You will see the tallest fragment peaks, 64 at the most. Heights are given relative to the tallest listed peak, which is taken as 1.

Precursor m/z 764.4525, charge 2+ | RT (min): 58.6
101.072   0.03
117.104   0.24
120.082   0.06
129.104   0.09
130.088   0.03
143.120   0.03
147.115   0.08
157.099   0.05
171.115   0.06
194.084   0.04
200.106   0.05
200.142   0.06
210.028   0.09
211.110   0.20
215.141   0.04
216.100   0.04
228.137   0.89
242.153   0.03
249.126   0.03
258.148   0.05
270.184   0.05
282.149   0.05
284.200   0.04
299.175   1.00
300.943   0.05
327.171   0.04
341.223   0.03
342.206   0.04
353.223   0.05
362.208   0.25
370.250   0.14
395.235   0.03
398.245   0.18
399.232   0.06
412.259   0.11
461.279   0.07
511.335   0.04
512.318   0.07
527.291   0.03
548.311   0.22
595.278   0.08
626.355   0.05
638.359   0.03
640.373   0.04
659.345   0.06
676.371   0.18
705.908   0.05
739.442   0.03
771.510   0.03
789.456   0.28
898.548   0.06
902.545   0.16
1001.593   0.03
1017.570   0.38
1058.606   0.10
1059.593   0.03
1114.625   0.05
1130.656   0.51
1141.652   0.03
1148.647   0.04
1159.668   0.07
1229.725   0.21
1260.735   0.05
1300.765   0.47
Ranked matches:
1. VQAVLDIIQSVSQK (confidence 0.99)
Modifications: none; Monoisotopic mass: 1526.8668 Da; Precursor error: +15.5 ppm; Intensity explained: 81%; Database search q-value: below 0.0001; Protein: Cyclic-di-AMP receptor (C122C_1511, A0A9Q3SWJ5); Position in protein: 53-66; Protein's organism: Leuconostoc gasicomitatum
Assignments: 101.072 immonium Q | 129.104 y1-H2O | 130.088 y1-NH3 | 143.120 AV-CO internal | 147.115 y1 | 171.115 AV internal | 200.106 QA internal | 200.142 a2 | 211.110 b2-NH3 | 216.100 QS internal | 228.137 b2 | 242.153 IQ internal | 258.148 y2-NH3 | 282.149 b3-NH3 | 284.200 AVL internal | 299.175 b3 | 342.206 LDI internal | 362.208 y3 | 370.250 a4 | 395.235 y7++ | 398.245 b4 | 399.232 AVLD internal | 412.259 QAVL internal | 461.279 y4 | 511.335 b5 | 548.311 y5 | 626.355 b6 | 659.345 y6-NH3 | 676.371 y6 | 705.908 y13-H2O++ | 739.442 b7 | 789.456 y7 | 902.545 y8 | 1017.570 y9 | 1130.656 y10 | 1229.725 y11 | 1300.765 y12

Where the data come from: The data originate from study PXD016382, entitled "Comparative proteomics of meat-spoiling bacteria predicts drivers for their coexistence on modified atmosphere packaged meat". Recorded for this sample: material: bacterial cells; medium: meat simulation medium; time: exponential growth phase. Digestion: trypsin. Recorded with HCD fragmentation (instrument: Q Exactive HF-X).